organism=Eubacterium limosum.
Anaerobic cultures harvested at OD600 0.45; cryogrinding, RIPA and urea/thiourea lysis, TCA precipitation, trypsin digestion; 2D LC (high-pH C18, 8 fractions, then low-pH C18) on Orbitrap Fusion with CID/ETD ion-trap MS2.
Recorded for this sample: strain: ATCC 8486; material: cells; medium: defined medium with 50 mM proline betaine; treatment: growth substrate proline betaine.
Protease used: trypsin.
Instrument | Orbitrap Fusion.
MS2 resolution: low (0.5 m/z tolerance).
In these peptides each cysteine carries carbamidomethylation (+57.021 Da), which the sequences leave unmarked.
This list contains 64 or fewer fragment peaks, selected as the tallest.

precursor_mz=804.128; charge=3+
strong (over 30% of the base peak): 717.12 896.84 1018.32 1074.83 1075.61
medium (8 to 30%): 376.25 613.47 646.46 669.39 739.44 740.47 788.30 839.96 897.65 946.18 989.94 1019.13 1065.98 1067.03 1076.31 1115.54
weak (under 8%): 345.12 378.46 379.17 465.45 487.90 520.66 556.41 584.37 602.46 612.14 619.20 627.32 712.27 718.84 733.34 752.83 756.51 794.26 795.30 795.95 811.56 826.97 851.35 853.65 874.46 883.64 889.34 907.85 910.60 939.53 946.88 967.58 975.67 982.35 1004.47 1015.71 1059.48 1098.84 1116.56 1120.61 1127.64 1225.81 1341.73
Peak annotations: 646.46 (y6), 556.41 (y10++), 669.39 (y12++ +LL), 839.96 (y15++ +NQV), 896.84 (y16++ +L), 946.18 (y17++ +V), 989.94 (y18++ +S), 1018.32 (y19++ +G), 1074.83 (y20++ +L), 717.12 (y20+++), 376.25 (b3 +YVL), 619.20 (b6 +GSV), 939.53 (b17++), 345.12 (y3-H2O), 1065.98 (y20-H2O++ or y20-NH3++), 1115.54 (y21-H2O++ or y21-NH3++)
Assignment: YVLGSVLNQVLLHQSIIGLESK
Match probability: 0.99
Modifications: none
Calculated monoisotopic mass: 2409.3631 Da
Share of listed intensity explained: 55%
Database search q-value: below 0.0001
Measured neutral mass: 2409.362 Da
Order not fixed by the main ion series: Y1-V2, N8-V10, H13-I16, G18-K22